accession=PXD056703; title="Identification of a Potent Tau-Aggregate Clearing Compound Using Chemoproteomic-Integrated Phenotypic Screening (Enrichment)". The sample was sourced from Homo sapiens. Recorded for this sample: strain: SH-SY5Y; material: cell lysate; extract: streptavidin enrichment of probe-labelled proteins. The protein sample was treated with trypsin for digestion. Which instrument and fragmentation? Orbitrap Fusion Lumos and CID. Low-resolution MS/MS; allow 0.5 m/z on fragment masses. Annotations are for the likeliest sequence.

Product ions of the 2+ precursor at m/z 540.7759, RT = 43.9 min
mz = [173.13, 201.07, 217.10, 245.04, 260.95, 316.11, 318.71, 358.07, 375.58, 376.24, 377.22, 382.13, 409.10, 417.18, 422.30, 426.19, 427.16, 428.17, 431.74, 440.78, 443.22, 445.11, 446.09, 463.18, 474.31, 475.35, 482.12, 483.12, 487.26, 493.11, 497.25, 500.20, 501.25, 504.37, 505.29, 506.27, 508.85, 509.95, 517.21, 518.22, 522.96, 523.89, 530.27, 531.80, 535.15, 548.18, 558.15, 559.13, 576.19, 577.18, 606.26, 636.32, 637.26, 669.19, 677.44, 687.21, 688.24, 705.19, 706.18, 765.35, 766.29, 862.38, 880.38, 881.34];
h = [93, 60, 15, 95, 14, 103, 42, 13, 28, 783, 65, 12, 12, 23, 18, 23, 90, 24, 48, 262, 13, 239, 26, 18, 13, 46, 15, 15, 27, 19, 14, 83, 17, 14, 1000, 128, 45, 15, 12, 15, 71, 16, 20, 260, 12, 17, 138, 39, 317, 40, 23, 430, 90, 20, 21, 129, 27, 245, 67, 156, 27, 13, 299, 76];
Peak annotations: 376.24 -> y1 +K[+229.1629], 505.29 -> y2 +E, 636.32 -> y3 +M, 765.35 -> y4 +E, 880.38 -> y5 +D, 440.78 -> y5 2+, 201.07 -> b2 +SL, 316.11 -> b3 +D, 445.11 -> b4 +E, 576.19 -> b5 +M, 705.19 -> b6 +E, 487.26 -> y2-H2O, 427.16 -> b4-H2O, 558.15 -> b5-H2O, 687.21 -> b6-H2O, 173.13 -> a2, 417.18 -> a4, 531.80 -> parent-H2O 2+, 377.22 -> y1 isotope, 428.17 -> b4-H2O isotope, 446.09 -> b4 isotope, 506.27 -> y2 isotope, 559.13 -> b5-H2O isotope, 577.18 -> b5 isotope, 637.26 -> y3 isotope, 706.18 -> b6 isotope, 766.29 -> y4 isotope, 881.34 -> y5 isotope
Leading candidate: SLDEMEK[+229.1629], 99%
Mods: a TMT 6/10/11-plex tag on K7
Cleavages seen: 5 of 6
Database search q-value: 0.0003
From protein: Splicing factor, proline- and glutamine-rich (SFPQ, P23246)